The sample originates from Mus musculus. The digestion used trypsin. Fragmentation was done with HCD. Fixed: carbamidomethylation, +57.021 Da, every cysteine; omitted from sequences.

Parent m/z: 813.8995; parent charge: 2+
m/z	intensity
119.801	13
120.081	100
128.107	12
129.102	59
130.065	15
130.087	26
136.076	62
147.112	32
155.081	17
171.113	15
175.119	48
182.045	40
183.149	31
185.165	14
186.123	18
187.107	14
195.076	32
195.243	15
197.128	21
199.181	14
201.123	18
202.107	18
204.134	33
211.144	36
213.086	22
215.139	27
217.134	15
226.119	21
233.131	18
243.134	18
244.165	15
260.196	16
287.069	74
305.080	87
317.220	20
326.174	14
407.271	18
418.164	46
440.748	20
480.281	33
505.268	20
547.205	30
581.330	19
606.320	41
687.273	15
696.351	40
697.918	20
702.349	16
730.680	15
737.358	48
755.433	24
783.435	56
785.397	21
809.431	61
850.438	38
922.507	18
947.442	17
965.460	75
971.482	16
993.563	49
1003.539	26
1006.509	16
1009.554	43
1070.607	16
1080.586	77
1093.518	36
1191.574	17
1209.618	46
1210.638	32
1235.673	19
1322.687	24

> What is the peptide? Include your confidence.
(ac)-DM(ox)LEASILDTYLGK
Est. probability: 85%
Competing matches: other 15%

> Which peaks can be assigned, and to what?
  147.112 y1
  204.134 y2
  317.220 y3
  480.281 y4
  581.330 y5
  696.351 y6
  809.431 y7
  922.507 y8
  1009.554 y9
  1080.586 y10
  1209.618 y11
  305.080 b2
  418.164 b3
  547.205 b4
  129.102 y1-H2O
  130.087 y1-NH3
  186.123 y2-H2O
  187.107 y2-NH3
  287.069 b2-H2O
  687.273 b6-H2O
  136.076 immonium Y

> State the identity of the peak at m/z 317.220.
That peak, m/z 317.220, is y3: the last 3 residues (LGK), charge 1+.

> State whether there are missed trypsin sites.
Zero missed sites.